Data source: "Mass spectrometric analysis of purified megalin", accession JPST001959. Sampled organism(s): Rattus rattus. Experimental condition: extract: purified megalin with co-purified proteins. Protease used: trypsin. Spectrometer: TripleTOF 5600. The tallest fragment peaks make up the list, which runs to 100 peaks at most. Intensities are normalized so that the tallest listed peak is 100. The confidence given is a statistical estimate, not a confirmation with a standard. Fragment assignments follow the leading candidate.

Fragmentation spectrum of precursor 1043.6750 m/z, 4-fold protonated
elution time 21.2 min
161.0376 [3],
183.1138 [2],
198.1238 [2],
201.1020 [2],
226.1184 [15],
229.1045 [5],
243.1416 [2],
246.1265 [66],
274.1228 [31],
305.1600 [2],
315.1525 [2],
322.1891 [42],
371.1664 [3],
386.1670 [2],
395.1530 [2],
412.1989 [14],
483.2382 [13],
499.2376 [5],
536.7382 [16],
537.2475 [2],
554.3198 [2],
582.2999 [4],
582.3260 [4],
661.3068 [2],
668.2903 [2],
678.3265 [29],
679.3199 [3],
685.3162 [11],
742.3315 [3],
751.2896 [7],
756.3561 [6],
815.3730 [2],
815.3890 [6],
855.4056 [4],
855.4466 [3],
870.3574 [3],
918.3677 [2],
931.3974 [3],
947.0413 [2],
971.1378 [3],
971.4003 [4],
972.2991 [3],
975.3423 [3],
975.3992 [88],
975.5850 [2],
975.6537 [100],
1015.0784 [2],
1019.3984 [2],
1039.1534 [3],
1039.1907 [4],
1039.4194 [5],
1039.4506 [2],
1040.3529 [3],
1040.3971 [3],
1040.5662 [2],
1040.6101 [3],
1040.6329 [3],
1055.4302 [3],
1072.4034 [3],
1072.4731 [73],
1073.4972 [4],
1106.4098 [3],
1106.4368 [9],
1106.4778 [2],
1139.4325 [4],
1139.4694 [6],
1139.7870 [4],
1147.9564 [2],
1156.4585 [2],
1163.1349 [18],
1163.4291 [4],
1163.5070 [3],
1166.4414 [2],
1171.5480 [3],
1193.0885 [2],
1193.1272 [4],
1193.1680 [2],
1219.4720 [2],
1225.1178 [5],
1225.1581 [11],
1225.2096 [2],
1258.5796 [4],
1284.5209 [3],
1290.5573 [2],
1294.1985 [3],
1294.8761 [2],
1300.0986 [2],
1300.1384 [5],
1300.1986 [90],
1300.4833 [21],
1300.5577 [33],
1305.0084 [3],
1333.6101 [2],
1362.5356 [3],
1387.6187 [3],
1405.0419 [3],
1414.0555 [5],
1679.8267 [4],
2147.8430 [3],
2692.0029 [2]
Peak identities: y2 322.1891; y6 678.3265; y7 815.3730; y8 975.3992; y9 1072.4731; y9²⁺ 536.7382; y10 1171.5480; y11 1258.5796; y12 1387.6187; y16²⁺ 931.3974; y22²⁺ 1305.0084; y22³⁺ 870.3574; y23²⁺ 1362.5356; y24³⁺ 947.0413; y26³⁺ 1015.0784; y28³⁺ 1106.4098; y29³⁺ 1139.4325; y30³⁺ 1163.1349; y31³⁺ 1225.1581; y33³⁺ 1300.1986; b2 274.1228; b4 499.2376; b5 685.3162; b6 756.3561; b7 855.4056; b11 1333.6101; b21²⁺ 1284.5209; y2-NH3 305.1600; y6-NH3 661.3068; y9-NH3 1055.4302; b5-NH3 668.2903; a2 246.1265; precursor-H2O⁴⁺ 1039.1534; precursor-NH3⁴⁺ 1039.4194; int(PQ-CO) 198.1238; int(PQ) 226.1184; int(PC(cam)H) 395.1530; int(PQW) 412.1989; int(PQWA) 483.2382
Putative peptide: C(cam)IPQWAVC(cam)NGFDDC(cam)RDNSDEQGC(cam)ESVPC(cam)HPSGDFR, very high, 99%
Mods: carbamidomethylation on C1, carbamidomethylation on C8, carbamidomethylation on C14, carbamidomethylation on C23 and carbamidomethylation on C28
Elemental formula: C169H247N53O62S5
Error: +7.2 ppm
Matched intensity: 63%